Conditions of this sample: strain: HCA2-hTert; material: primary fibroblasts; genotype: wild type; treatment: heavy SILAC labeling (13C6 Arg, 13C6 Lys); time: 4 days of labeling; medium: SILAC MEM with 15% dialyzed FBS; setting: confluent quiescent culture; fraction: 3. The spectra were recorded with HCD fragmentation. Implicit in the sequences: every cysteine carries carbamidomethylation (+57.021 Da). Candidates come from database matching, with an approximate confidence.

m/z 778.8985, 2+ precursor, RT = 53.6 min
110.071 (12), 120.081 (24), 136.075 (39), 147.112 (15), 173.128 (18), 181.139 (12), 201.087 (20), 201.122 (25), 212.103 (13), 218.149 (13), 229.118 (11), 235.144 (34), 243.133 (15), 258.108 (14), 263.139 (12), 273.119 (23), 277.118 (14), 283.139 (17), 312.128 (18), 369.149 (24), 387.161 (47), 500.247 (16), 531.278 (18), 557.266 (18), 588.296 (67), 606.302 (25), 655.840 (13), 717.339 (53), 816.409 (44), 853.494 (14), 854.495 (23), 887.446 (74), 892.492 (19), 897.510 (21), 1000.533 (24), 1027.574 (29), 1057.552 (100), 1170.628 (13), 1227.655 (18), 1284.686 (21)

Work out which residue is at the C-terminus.
Lysine, i.e. K.

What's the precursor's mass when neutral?
1555.782 Da = 2 × (m/z − 1.00728).

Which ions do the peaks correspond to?
147.112 -> y1 | 218.149 -> y2 | 531.278 -> y5 | 588.296 -> y6 | 717.339 -> y7 | 816.409 -> y8 | 887.446 -> y9 | 1000.533 -> y10 | 1057.552 -> y11 | 1170.628 -> y12 | 1227.655 -> y13 | 1284.686 -> y14 | 273.119 -> b3 | 387.161 -> b5 | 500.247 -> b6 | 557.266 -> b7 | 201.122 -> y2-17 | 312.128 -> b4-18 | 369.149 -> b5-18 | 201.087 -> internal-EA | 229.118 -> internal-VE

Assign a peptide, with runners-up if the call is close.
[Carbamyl]-AGTGGLGLAVEGPSEAK
Match probability: 99%

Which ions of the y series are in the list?
y1, y2, y5, y6, y7, y8, y9, y10, y11, y12, y13 and y14.

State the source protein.
Filamin-A (FLNA, P21333), residues 1383 to 1399.

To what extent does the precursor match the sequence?
A theoretical m/z of 778.8994 puts the error at -1.1 ppm.

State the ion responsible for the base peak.
m/z 1057.552 represents y11, namely the last 11 residues (GLAVEGPSEAK), charge 1+.